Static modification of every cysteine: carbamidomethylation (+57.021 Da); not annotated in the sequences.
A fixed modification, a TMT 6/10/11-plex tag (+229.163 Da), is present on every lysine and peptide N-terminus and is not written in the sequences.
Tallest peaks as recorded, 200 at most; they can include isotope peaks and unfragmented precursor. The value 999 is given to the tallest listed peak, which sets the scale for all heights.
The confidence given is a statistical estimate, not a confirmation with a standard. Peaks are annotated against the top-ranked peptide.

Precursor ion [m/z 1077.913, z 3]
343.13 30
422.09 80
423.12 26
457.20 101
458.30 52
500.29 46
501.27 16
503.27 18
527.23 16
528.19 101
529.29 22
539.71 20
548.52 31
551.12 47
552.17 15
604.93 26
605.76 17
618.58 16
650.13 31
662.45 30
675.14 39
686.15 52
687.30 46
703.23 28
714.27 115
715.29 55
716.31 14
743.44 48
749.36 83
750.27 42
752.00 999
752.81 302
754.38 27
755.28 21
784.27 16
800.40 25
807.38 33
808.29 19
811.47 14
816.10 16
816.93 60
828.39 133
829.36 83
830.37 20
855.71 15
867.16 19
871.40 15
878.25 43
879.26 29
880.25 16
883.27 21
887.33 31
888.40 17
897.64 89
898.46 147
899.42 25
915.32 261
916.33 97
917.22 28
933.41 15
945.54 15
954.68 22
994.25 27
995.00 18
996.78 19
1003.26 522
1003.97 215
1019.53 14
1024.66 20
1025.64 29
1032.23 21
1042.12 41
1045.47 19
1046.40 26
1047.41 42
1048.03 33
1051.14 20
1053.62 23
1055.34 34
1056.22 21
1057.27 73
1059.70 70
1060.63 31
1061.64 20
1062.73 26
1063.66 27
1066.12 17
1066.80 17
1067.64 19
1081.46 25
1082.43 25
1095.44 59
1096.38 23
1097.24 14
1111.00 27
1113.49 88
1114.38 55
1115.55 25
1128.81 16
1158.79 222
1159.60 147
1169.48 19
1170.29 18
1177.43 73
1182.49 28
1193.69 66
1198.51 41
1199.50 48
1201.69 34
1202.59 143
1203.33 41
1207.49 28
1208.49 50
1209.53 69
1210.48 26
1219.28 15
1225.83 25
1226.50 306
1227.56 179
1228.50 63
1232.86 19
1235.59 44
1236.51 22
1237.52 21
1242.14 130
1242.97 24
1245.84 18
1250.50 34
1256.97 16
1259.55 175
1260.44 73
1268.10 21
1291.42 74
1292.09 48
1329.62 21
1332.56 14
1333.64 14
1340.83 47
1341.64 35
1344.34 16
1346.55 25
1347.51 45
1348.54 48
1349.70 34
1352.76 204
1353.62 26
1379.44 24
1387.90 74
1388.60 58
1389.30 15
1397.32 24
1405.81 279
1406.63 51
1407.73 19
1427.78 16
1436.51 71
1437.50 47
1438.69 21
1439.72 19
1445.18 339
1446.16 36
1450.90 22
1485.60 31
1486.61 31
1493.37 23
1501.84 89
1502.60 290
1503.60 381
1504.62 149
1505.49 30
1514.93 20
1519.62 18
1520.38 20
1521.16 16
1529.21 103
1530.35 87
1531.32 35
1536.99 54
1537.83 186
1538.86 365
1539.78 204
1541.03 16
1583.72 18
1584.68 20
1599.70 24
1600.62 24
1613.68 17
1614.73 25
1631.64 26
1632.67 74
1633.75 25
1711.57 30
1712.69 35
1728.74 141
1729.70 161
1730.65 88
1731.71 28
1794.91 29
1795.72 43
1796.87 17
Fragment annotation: nothing assigned
Possible sequences: unidentified

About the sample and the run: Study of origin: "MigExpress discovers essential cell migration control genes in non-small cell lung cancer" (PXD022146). The sample under study is from Homo sapiens. Proteins were proteolysed with trypsin. For these measurements the instrument was Orbitrap Fusion Lumos and fragmentation was done by CID. The fragment scans are low resolution (about ±0.5 m/z).